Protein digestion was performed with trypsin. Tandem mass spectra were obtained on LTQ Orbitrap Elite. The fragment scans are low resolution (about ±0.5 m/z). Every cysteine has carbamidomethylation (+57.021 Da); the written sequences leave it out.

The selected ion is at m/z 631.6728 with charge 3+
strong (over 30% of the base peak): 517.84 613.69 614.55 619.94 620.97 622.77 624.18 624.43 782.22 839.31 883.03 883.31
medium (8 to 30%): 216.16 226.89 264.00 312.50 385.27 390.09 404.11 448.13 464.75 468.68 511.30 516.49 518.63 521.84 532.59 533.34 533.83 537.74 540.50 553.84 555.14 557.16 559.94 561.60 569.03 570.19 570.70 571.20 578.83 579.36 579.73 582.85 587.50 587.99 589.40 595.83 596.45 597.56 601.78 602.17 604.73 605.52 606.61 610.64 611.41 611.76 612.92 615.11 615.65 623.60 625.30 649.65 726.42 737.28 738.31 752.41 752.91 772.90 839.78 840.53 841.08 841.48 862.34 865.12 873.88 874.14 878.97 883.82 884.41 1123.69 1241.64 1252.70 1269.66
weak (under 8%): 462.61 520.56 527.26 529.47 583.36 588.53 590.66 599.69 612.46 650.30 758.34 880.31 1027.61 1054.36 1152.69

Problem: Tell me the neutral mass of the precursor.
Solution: Evaluating 3 × (m/z − 1.00728) gives 1891.997 Da.

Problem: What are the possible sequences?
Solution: {"KSDQNVRGATVLPHGTGR": "secure, 99%"}

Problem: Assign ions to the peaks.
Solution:
* 390.09 = y4
* 527.26 = y5
* 624.18 = y6
* 737.28 = y7
* 533.34 = y11(2+)
* 782.22 = y15(2+)
* 839.31 = y16(2+)
* 883.03 = y17(2+)
* 216.16 = b2
* 529.47 = b10(2+)
* 578.83 = b11(2+)
* 1269.66 = b12
* 752.41 = b14(2+)
* 555.14 = b5-H2O

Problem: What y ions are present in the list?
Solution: y4, y5, y6, y7, y11, y15, y16 and y17.